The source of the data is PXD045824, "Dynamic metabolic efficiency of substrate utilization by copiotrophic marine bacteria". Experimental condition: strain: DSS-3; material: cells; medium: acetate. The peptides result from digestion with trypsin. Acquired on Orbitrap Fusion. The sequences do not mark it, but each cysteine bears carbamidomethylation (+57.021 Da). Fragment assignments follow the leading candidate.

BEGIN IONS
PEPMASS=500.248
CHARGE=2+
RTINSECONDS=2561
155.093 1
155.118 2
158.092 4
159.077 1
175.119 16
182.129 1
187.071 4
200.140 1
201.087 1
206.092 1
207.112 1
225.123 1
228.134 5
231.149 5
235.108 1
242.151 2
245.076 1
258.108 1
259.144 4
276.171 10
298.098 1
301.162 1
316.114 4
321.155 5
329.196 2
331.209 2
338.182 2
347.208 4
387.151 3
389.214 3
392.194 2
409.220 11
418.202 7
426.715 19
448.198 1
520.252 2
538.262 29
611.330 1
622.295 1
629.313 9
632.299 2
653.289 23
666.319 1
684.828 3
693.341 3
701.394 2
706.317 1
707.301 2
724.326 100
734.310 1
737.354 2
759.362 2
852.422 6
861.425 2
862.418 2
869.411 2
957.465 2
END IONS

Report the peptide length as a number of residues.
The peptide has 8 residues.

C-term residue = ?
It is arginine (R).

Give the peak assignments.
  724.326 y6
  538.262 y4
  653.289 y5
  426.715 y7^2
  175.119 y1
  409.220 y3
  276.171 b2
  418.202 y7-NH3^2
  852.422 y7
  321.155 y2-NH3
  316.114 int. ADE
  187.071 int. AD
  347.208 b3
  259.144 b2-NH3
  158.092 y1-NH3
  387.151 int. ADEA
  338.182 y2
  329.196 b3-H2O
  392.194 y3-NH3
  520.252 y4-H2O
  707.301 y6-NH3
  159.077 int. AD-CO
  200.140 int. KA
  245.076 int. DE
  706.317 y6-H2O
  207.112 int. AY-CO
  201.087 int. EA
  235.108 int. AY

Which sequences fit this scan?
FKADEAYR [almost certain]

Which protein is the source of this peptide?
Pyruvate carboxylase (pyc, Q5LU87, Ruegeria pomeroyi), residues 45 to 52.

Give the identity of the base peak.
m/z 724.326 is y6: the last 6 residues (ADEAYR), charge 1+.

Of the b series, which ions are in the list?
b2 and b3.